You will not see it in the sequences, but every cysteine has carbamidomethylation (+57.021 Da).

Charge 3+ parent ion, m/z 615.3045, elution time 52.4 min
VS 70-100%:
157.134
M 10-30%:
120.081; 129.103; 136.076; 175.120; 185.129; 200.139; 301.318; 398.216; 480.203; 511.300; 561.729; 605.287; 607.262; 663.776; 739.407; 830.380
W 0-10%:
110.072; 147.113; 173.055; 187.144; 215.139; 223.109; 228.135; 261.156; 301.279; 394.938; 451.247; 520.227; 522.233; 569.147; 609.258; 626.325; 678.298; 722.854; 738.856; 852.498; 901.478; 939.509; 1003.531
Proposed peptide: AITDNDM(+15.99)QSILDLHNK
Confidence in the match: confident
Not ruled out: none in contention
Formula: C76H126N22O29S; Precursor mass error: +7.3 ppm; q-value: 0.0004; From protein: Cysteine-rich secretory protein LCCL domain-containing 1 (CRISPLD1, Q9H336); Protein positions: 56-71; Order not fixed by the main ion series: A1-I2, T3-S9
What each peak is:
147.113	y_1
261.156	y_2
398.216	y_3
511.300	y_4
626.325	y_5
739.407	y_6
852.498	y_7
830.380	y_14^2
185.129	b_2
129.103	y_1-H2O
157.134	a_2
187.144	int(IT-CO)
215.139	int(IT)
110.072	imm H

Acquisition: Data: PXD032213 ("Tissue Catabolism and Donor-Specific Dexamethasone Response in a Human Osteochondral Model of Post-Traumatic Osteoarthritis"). Sample source (organism): Homo sapiens. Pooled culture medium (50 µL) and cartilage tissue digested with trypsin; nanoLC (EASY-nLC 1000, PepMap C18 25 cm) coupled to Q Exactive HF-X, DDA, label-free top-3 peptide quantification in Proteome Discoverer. The sample: material: articular cartilage; clinical group: normal (Collins grade 0-1); treatment: no treatment; time: 21 days culture; medium: low-glucose phenol red-free DMEM. enzyme=trypsin. MS2 spectra: HCD, acquired on Q Exactive HF-X.